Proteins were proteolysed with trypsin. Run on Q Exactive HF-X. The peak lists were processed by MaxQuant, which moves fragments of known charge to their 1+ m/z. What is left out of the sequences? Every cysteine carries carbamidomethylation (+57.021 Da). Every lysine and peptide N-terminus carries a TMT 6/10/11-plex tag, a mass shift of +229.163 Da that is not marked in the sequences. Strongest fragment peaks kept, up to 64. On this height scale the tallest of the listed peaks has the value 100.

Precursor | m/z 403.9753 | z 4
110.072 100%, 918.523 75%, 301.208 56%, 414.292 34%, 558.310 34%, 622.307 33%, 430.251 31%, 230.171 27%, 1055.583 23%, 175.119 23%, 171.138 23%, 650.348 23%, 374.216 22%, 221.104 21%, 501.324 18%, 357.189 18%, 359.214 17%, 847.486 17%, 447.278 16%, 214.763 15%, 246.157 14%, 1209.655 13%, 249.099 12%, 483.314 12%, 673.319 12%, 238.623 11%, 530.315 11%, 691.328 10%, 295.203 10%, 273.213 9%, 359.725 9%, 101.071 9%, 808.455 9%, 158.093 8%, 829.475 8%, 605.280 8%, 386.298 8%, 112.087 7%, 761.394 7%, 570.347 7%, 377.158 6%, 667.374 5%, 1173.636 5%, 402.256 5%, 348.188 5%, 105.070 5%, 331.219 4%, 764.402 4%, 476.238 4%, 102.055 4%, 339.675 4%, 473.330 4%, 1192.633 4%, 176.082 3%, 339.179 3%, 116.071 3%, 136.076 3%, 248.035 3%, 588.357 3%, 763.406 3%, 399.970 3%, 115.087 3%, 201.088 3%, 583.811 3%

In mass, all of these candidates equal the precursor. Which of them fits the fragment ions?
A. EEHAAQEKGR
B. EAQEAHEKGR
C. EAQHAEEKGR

The answer is EAQHAEEKGR, option C.

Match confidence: almost certain
Annotation: 175.119 = y1 | 295.203 = y3++ | 359.725 = y4++ | 847.486 = y5 | 918.523 = y6 | 1055.583 = y7 | 359.214 = b1 | 430.251 = b2 | 558.310 = b3 | 348.188 = b4++ | 158.093 = y1-NH3 | 829.475 = y5-H2O | 583.811 = y8-NH3++ | 339.179 = b4-H2O++ | 339.675 = b4-NH3++ | 331.219 = a1 | 402.256 = a2 | 530.315 = a3 | 201.088 = internal-AE | 101.071 = Imm-Q | 102.055 = Imm-E | 110.072 = Imm-H | 112.087 = Imm-R-NH3 | 230.171 = cleaved tag